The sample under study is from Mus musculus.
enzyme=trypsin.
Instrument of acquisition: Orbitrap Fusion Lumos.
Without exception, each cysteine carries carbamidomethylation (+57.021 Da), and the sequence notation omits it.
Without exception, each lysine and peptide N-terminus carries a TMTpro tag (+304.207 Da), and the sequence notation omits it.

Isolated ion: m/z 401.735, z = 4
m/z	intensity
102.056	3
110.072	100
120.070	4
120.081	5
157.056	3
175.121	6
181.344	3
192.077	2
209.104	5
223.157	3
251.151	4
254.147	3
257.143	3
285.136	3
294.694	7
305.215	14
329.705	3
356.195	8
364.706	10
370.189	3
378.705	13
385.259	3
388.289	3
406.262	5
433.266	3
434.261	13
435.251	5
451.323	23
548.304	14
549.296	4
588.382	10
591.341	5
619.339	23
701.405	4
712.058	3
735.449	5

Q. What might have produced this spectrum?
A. ENAHLFHK
Reliability: 90%
Other possibilities: none

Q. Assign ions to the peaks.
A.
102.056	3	E immonium
110.072	100	H immonium
120.070	4	unassigned
120.081	5	F immonium
157.056	3	unassigned
175.121	6	unassigned
181.344	3	unassigned
192.077	2	unassigned
209.104	5	int AH
223.157	3	int HL-CO
251.151	4	int HL
254.147	3	unassigned
257.143	3	int FH-CO
285.136	3	int FH
294.694	7	y2 2+
305.215	14	whole tag
329.705	3	unassigned
356.195	8	unassigned
364.706	10	unassigned
370.189	3	b4-NH3 2+
378.705	13	b4 2+
385.259	3	unassigned
388.289	3	unassigned
406.262	5	a1
433.266	3	unassigned
434.261	13	b1
435.251	5	b5 2+
451.323	23	y1
548.304	14	b2
549.296	4	unassigned
588.382	10	y2
591.341	5	a3
619.339	23	b3
701.405	4	unassigned
712.058	3	unassigned
735.449	5	y3

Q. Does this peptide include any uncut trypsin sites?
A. Missed cleavages: none.